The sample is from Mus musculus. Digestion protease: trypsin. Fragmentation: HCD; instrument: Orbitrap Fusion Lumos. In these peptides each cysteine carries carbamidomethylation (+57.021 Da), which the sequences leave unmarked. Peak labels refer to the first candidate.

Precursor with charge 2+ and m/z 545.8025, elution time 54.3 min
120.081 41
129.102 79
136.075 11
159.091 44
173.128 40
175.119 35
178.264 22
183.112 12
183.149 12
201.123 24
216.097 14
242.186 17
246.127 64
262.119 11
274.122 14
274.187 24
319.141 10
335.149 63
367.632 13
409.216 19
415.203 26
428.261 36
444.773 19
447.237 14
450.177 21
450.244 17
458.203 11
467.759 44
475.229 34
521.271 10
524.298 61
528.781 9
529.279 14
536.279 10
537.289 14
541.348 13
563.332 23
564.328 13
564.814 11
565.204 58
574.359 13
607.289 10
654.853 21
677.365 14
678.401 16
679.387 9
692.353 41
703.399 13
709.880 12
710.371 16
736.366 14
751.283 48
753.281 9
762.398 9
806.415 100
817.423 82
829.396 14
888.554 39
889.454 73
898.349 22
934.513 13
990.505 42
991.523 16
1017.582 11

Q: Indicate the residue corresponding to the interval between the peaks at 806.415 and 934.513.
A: A residue mass of 128.095, that of lysine (K), matches the observed gap of 128.098.

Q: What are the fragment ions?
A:
y1 +R: 175.119
y3 +FQ: 450.244
y4 +L: 563.332
y6 +NE: 806.415
y7 +K: 934.513
y7^2: 467.759
a1: 129.102
parent-NH3^2: 537.289
imm F: 120.081

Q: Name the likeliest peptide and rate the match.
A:
1) (+43.01)-LKNELFQR	probable